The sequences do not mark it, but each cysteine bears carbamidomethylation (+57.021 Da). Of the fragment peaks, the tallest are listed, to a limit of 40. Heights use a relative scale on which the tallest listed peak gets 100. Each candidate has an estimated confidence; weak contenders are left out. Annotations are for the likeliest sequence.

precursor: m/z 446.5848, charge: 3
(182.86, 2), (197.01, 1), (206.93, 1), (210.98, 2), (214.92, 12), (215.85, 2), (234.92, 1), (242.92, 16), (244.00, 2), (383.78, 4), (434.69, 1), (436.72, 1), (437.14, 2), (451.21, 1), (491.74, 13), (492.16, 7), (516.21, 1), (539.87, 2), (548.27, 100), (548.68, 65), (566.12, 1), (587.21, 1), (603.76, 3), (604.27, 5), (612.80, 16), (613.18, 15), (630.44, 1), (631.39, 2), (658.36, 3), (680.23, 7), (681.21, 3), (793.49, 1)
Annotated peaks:
383.78 → y6 2+
491.74 → y8 2+
548.27 → y9 2+
612.80 → y10 2+
242.92 → b2
603.76 → y10-H2O 2+
214.92 → a2
Candidate sequences:
1. LEISELHQQLK: 0.99
Modified residues: none
Elemental formula: C59H100N16O19
Theoretical neutral mass: 1336.7351 Da
Precursor mass error: -1.9 ppm
Matched intensity: 56%
Bond coverage: 4 of 10
Observed mass: 1336.733 Da
Order not shown by the fragments: S4-E5, L6-K11

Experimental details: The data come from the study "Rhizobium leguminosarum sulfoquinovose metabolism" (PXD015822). Species of origin: Rhizobium cf. leguminosarum. Conditions of this sample: material: whole cell lysate; treatment: sulfoquinovose. Protein digestion was performed with trypsin. MS instrument: LTQ Orbitrap Elite | fragmentation: CID. Low-resolution MS/MS; allow 0.5 m/z on fragment masses.